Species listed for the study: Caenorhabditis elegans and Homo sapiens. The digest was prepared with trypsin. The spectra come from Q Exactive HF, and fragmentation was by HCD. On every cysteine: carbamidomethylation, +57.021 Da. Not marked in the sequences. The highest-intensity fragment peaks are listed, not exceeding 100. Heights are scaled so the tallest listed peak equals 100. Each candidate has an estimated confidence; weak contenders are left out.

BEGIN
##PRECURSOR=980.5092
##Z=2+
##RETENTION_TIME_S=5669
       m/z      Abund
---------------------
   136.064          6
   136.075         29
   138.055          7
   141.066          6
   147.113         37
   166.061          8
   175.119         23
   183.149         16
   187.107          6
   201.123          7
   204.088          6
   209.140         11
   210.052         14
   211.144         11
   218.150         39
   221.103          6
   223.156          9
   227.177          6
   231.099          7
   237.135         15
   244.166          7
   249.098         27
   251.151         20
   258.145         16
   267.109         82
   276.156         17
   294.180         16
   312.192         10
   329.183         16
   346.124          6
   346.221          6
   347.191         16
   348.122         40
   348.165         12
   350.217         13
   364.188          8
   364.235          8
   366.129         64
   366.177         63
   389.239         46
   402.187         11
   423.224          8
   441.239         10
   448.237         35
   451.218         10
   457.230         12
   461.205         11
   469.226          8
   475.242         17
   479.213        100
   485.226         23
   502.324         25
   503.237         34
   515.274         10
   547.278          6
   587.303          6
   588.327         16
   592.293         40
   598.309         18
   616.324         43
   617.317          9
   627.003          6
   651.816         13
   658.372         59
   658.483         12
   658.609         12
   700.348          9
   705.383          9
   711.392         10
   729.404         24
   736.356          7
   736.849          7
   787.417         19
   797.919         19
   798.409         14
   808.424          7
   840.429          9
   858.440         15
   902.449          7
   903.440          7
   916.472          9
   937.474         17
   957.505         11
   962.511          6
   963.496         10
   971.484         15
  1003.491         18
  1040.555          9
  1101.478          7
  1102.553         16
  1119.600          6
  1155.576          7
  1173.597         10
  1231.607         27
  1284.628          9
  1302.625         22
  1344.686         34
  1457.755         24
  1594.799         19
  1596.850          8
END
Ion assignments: y1 147.113, y2 218.150, y3 347.191, y4 448.237, y6 658.372, y7 787.417, y8 902.449, y9 1003.491, y10 1102.553, y11 1231.607, y12 1344.686, y13 1457.755, y14++ 797.919, b2 267.109, b3 366.177, b4 503.237, b5 616.324, b6 729.404, b7 858.440, b8 957.505, b10 1173.597, b10++ 587.303, b11 1302.625, b11++ 651.816, b12++ 700.348, y2-NH3 201.123, y3-H2O 329.183, b2-H2O 249.098, b3-H2O 348.165, b4-H2O 485.226, b5-H2O 598.309, b6-H2O 711.392, b7-H2O 840.429, b9-H2O 1040.555, b10-H2O 1155.576, b11-H2O 1284.628, b14-H2O++ 798.409, a4 475.242, a5 588.327, prec-H2O++ 971.484, internal PL-CO 183.149, internal HV-CO 209.140, internal PL 211.144, internal HL-CO 223.156, internal LI 227.177, internal TE 231.099, internal HV 237.135, internal HL 251.151, internal PLT-H2O 294.180, internal PLT 312.192, internal TDE 346.124, internal VHL 350.217, internal HLI 364.235
Match: EHVHLIEVTDEPLTEAK
Estimated probability: 99%
Elemental formula: C86H138N22O30
Explained intensity: 59%
Cleavages seen: 15 of 16
Protein: Importin N-terminal domain-containing protein (xpo-1, Q23089)
Location: 335-351
Protein's organism: Caenorhabditis elegans
Stretches of unproven order: E1-H2